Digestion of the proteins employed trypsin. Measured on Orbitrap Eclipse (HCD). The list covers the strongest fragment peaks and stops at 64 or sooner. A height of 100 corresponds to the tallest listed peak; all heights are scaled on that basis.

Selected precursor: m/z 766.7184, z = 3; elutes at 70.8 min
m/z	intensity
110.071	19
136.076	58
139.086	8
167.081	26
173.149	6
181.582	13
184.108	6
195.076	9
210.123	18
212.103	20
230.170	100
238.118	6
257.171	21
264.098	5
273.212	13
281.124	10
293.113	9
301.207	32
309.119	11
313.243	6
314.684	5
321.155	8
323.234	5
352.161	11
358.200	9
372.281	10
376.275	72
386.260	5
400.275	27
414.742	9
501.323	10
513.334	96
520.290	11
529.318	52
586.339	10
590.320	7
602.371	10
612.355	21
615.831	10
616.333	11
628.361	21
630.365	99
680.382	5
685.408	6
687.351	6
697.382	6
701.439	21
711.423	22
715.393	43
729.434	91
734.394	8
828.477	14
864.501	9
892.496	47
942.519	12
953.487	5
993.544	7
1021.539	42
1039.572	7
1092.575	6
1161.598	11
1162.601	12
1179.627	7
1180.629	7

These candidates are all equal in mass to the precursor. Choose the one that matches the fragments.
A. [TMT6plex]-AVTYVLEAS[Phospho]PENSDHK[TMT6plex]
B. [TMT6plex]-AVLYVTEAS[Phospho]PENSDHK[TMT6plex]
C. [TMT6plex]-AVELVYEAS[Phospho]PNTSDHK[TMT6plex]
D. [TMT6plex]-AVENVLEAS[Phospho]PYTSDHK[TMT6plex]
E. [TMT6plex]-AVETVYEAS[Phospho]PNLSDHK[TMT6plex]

E, which is [TMT6plex]-AVETVYEAS[Phospho]PNLSDHK[TMT6plex].

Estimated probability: 99%
Labelled peaks:
ion	m/z
H immonium	110.071
Y immonium	136.076
int(PN-CO)	184.108
int(PN)	212.103
tag ion	230.170
y2^2+	257.171
a1	273.212
int(YE)	293.113
b1	301.207
y3^2+	314.684
y4^2+	358.200
a2	372.281
y1	376.275
b2	400.275
y5^2+	414.742
a3	501.323
y2	513.334
y7^2+	520.290
b3	529.318
y9-H3PO4^2+	590.320
a4	602.371
b4-H2O	612.355
y3	628.361
b4	630.365
y4-H2O	697.382
a5	701.439
b5-H2O	711.423
y4	715.393
b5	729.434
y5	828.477
a6	864.501
b6	892.496
y6	942.519
a7	993.544
b7	1021.539
y7	1039.572
b8	1092.575
b9-H3PO4	1161.598
b9-H3PO4 isotope	1162.601
y9-H3PO4	1179.627
y9-H3PO4 isotope	1180.629